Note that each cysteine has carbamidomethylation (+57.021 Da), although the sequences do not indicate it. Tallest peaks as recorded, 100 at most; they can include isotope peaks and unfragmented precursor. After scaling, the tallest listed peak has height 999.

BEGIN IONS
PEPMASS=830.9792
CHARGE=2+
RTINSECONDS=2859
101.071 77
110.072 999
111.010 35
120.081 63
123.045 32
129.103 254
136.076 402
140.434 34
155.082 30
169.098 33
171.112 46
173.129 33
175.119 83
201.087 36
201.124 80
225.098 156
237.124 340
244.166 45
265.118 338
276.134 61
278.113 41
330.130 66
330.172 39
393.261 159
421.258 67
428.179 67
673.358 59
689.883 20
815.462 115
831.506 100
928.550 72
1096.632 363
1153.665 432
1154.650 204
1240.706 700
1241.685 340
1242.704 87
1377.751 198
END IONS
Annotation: 175.12 = y1+ +R; 815.46 = y7+; 928.55 = y8+ +I; 1096.63 = y10+ +PA; 1153.67 = y11+ +G; 1240.71 = y12+ +S; 1377.75 = y13+ +H; 171.11 = b2+ +IG; 421.26 = b4+ +IH; 393.26 = a4+; 155.08 = int(GP); 169.10 = int(PA); 173.13 = int(VT-CO); 201.12 = int(VT); 225.10 = int(HS); 110.07 = immonium H
Best candidate: IGIHSGPAIVVTLNNR
Confidence: 99%
Modifications: none
Molecular formula: C73H125N23O21
Calculated mass: 1659.9420 Da
Error: +1.1 ppm
Matched intensity: 57%
Backbone bonds with an ion: 8 of 15
From protein: Adenylate/guanylate cyclase catalytic (TPE_0017, S5ZR62)
Observed mass: 1659.944 Da
Order taken from the database: I1-G2, P7-A8, V10-N15

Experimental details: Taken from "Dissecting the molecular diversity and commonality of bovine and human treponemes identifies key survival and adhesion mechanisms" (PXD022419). The proteins had been digested by trypsin. Spectra were acquired on Q Exactive.